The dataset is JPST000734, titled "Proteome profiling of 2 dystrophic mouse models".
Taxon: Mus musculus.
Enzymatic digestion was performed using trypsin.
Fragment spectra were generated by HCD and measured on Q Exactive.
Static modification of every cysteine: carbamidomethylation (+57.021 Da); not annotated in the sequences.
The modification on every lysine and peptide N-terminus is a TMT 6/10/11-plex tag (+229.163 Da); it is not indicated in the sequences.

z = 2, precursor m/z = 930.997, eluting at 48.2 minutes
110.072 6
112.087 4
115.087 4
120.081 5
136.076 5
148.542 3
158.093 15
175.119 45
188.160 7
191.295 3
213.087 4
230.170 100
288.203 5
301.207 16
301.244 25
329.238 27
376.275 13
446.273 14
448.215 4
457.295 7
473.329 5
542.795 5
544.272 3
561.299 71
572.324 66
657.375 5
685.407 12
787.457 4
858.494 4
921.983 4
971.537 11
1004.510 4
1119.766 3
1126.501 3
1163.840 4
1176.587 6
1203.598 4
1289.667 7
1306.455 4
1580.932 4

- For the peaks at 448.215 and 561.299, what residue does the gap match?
  Spacing 113.084 -> leucine or isoleucine (L/I), residue mass 113.084.

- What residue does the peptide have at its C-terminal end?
  R, arginine.

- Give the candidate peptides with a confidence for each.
  * VQDLTAGGITDIGSER [99%]

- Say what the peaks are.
  175.119 = y1, 448.215 = y4, 561.299 = y5, 1004.510 = y10, 1176.587 = y12, 1289.667 = y13, 329.238 = b1, 457.295 = b2, 572.324 = b3, 685.407 = b4, 971.537 = b8, 158.093 = y1-NH3, 544.272 = y5-NH3, 301.244 = a1, 112.087 = Imm-R-NH3, 230.170 = intact tag

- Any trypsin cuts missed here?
  Zero.

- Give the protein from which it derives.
  Alpha-taxilin (Txlna, Q6PAM1), residues 485 to 500.